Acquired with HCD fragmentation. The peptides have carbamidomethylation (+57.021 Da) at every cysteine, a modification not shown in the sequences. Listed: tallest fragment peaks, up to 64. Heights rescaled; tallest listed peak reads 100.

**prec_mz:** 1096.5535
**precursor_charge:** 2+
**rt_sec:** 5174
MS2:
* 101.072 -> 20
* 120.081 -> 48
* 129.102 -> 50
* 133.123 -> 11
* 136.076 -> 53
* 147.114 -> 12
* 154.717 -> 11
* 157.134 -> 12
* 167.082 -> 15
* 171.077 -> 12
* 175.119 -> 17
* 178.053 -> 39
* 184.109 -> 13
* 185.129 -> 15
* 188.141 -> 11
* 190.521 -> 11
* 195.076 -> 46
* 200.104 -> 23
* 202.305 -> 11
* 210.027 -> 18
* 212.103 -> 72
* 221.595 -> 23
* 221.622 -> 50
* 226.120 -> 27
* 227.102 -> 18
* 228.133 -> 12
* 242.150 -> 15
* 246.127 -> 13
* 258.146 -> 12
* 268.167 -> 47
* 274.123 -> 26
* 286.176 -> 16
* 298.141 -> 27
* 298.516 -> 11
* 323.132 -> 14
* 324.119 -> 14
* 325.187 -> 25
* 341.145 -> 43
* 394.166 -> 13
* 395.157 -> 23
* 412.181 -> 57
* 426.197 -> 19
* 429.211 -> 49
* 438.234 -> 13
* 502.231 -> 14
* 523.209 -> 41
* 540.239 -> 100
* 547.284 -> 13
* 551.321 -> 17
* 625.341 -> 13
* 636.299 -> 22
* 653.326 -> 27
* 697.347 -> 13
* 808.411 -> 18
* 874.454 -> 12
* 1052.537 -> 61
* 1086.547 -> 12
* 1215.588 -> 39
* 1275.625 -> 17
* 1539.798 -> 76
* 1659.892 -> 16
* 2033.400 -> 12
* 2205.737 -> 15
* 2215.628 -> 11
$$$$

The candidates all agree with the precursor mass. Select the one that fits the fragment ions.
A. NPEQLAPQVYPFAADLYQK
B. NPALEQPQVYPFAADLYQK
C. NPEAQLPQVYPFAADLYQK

Which one? C, NPEAQLPQVYPFAADLYQK.

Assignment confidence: near certain
What each peak is: b5 540.239, y13 1539.798, b2 212.103, y9 1052.537, b4 412.181, Y immonium 136.076, y1-H2O 129.102, F immonium 120.081, b2-NH3 195.076, b3 341.145, b5-NH3 523.209, y10 1215.588, int PQ 226.120, b6 653.326, int PEA 298.141, int PQV 325.187, b4-NH3 395.157, int AQ 200.104, b6-NH3 636.299, Q immonium 101.072, int PEAQ 426.197, int PE 227.102, y7 808.411, y4 551.321, int QL 242.150, int PFAAD 502.231, b3-H2O 323.132, b3-NH3 324.119, b4-H2O 394.166, y3 438.234, a2 184.109, y1 147.114, y2-NH3 258.146, int QV 228.133